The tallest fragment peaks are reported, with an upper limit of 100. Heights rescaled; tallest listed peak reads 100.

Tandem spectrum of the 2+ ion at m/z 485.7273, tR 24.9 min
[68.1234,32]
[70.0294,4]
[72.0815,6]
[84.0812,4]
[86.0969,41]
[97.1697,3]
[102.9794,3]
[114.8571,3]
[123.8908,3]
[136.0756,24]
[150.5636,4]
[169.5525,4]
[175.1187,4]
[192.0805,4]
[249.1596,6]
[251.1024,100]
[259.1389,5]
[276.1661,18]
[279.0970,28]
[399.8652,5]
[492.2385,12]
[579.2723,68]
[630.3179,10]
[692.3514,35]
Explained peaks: y1 +R = 175.1187; y2 +T = 276.1661; y4 +SE = 492.2385; y5 +S = 579.2723; y6 +L = 692.3514; b2 +DY = 279.0970; y2-NH3 = 259.1389; a2 = 251.1024; Imm-L/I = 86.0969; Imm-Y = 136.0756
Candidates, best first:
1) DYLSSETR (99%)
PTMs: none
Elemental formula: C40H63N11O17
Calculated mass: 969.4403 Da
Intensity explained: 79%
Bonds covered: 5 of 7
Measured neutral mass: 969.440 Da
Order taken from the database: D1-Y2, S5-E6

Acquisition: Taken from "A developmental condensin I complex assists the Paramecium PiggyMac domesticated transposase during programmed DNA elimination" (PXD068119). Organism of origin: Paramecium tetraurelia. Proteins were digested with trypsin. Instrument: timsTOF Pro 2.